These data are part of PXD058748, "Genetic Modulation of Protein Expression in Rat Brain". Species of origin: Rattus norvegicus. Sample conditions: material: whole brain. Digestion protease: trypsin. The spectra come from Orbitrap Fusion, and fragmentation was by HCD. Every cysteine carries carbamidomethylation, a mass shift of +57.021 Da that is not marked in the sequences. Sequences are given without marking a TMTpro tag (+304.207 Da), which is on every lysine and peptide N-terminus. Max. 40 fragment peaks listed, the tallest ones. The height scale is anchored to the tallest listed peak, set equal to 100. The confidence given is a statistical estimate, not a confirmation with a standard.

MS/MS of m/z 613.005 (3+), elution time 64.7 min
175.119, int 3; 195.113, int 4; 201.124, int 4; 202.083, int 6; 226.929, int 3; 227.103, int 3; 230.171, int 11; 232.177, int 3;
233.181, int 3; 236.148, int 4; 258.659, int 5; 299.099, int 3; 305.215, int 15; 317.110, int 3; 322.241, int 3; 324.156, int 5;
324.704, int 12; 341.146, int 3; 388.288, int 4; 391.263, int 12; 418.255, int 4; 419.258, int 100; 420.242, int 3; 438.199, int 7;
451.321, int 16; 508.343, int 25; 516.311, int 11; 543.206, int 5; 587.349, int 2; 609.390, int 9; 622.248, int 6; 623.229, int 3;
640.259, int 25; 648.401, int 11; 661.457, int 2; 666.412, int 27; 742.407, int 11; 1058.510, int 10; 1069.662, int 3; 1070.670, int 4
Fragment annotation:
  195.113 PP internal
  202.083 NS internal
  227.103 PE internal
  299.099 NSD-H2O internal
  305.215 whole tag
  317.110 NSD internal
  324.156 PPE internal
  324.704 y4-H2O^2
  341.146 PEN internal
  391.263 a1
  419.258 b1
  438.199 PPEN internal
  451.321 y1
  508.343 y2
  516.311 b2
  543.206 PENSD internal
  609.390 y3
  640.259 PPENSD internal
  648.401 y4-H2O
  666.412 y4
  742.407 b4
  1058.510 b7
Top hit: NPPENSDIGTGK
P(correct): 0.99
Modifications: only the fixed ones | Molecular formula: C66[13C]14H131N17[15N]4O27 | Calculated monoisotopic mass: 1835.9874 Da | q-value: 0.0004 | Measured neutral mass: 1835.993 Da | Residues whose order the peaks leave open: P3-E4, N5-D7